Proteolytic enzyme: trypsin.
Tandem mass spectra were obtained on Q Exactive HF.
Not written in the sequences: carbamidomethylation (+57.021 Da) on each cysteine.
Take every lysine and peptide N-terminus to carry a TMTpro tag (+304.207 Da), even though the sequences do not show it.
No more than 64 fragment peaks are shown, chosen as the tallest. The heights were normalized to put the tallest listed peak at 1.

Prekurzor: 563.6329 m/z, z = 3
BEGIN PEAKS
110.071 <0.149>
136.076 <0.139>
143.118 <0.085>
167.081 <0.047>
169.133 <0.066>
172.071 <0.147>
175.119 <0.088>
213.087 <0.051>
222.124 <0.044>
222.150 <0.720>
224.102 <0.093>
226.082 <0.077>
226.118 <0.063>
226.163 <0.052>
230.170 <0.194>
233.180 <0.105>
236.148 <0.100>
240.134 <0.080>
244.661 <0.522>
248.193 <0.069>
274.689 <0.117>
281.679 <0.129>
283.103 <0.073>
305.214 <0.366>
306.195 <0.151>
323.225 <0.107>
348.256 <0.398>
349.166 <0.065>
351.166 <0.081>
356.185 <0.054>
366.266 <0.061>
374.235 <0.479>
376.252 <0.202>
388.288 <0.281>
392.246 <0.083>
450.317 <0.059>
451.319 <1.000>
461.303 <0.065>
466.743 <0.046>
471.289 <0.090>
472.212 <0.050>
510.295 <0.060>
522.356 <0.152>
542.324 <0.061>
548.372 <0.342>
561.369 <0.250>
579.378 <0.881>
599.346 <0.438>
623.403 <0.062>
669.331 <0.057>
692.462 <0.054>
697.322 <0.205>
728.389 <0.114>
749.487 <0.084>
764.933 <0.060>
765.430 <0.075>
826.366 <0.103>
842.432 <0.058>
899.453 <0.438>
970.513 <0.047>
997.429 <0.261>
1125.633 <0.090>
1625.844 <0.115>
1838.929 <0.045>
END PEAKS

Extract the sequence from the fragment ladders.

Precursor m/z 563.6329, charge 3+, neutral mass 1687.877 Da.

The y-ion series, read from the C-terminus, with a start of 19.018 (water plus a proton):
y1 451.319: +432.301 = K(+304.21)
y2 579.378: +128.059 = Q
y3 692.462: +113.084 = L/I
y4 749.487: +57.025 = G
Remaining mass between the last y ion and MH+: 939.40 = a gap that this step does not resolve

b ladder from the N-terminus, baseline proton = 1.007:
b1 472.212: +471.205 = S(+79.97) with the terminal +304.21
b3 697.322: +225.110 = tentatively P + Q, order unknown
b4 826.366: +129.044 = E
b6 997.429: +171.063 = tentatively G + N, order unknown
MH+ less water exceeds the last b ion by 673.44, corresponding to a gap that this step does not resolve

Given the precursor mass, the b ion at 826.366 and the y ion at 749.487 break bonds that are 114.04 apart: N

That gives S[Phospho][225.110]ENGLQK; these steps do not settle the rest. I and L are not distinguished.

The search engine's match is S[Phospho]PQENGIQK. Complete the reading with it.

PQ weighs 225.111, for the gap of 225.110.
The whole peptide comes to 1687.879 Da, against 1687.877 measured.

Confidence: 99%
Interpreted peaks:
mz,ion
451.319,y1
579.378,y2
599.346,b3-98
899.453,b6-98
305.214,whole tag
997.429,b6
561.369,y2-18
697.322,b3
281.679,y2-17^2
728.389,b4-98
826.366,b4
471.289,b2-98
749.487,y4
842.432,b5-98
669.331,a3
692.462,y3
226.163,y1^2
472.212,b1